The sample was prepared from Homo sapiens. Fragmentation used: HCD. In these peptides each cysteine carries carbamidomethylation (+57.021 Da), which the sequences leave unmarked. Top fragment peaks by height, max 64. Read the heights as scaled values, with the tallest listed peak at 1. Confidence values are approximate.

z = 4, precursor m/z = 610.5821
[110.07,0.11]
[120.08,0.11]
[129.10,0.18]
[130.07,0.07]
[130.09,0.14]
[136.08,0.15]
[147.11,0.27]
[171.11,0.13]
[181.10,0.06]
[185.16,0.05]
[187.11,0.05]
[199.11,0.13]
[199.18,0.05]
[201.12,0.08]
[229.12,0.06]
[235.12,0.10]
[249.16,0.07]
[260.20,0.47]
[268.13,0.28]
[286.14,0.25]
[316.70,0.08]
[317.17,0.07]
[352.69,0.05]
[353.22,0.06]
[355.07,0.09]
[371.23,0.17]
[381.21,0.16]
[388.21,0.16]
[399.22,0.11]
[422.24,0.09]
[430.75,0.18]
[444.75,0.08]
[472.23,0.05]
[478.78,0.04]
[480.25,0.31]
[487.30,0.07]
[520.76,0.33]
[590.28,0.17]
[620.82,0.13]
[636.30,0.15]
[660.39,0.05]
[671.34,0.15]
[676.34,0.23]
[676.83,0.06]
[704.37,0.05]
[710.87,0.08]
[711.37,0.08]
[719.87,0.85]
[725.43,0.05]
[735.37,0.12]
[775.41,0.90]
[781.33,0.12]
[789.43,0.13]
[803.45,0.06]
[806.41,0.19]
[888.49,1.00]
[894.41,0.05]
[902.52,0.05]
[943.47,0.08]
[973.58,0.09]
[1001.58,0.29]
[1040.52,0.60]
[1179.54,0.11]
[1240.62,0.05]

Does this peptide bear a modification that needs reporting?
No modifications to list.

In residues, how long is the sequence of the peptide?
The peptide has 21 residues.

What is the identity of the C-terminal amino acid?
That is lysine (K).

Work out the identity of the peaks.
imm(H) (110.07), y1-H2O (129.10), y1-NH3 (130.09), imm(Y) (136.08), y1 (147.11), internal AV (171.11), internal PT-H2O (181.10), internal PT (199.11), internal SL (201.12), internal ID (229.12), internal PH (235.12), y2 (260.20), y4^2+ (268.13), internal PTS (286.14), b6^2+ (388.21), internal LPTS (399.22), b7^2+ (444.75), y8^2+ (472.23), y13^3+ (480.25), y9^2+ (520.76), y11^2+ (620.82), y5 (636.30), b5 (660.39), y12^2+ (671.34), y13-H2O^2+ (710.87), y13-H2O^2+ iso1 (711.37), y13^2+ (719.87), y6 (735.37), b6 (775.41), y7 (806.41), b7 (888.49), b16^2+ (902.52), y8 (943.47), a8 (973.58), b8 (1001.58), y9 (1040.52)

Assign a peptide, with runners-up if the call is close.
VQRYIDLLPTSLPHAVTCDIK
Certainty: 0.99

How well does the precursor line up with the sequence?
The calculated value is m/z 610.5821, and the resulting error is +0.1 ppm.

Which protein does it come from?
Cytochrome P450 2C9 (CYP2C9, P11712), residues 355 to 375.

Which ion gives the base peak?
The ion at m/z 888.49 is b7, corresponding to the first 7 residues (VQRYIDL), charge 1+.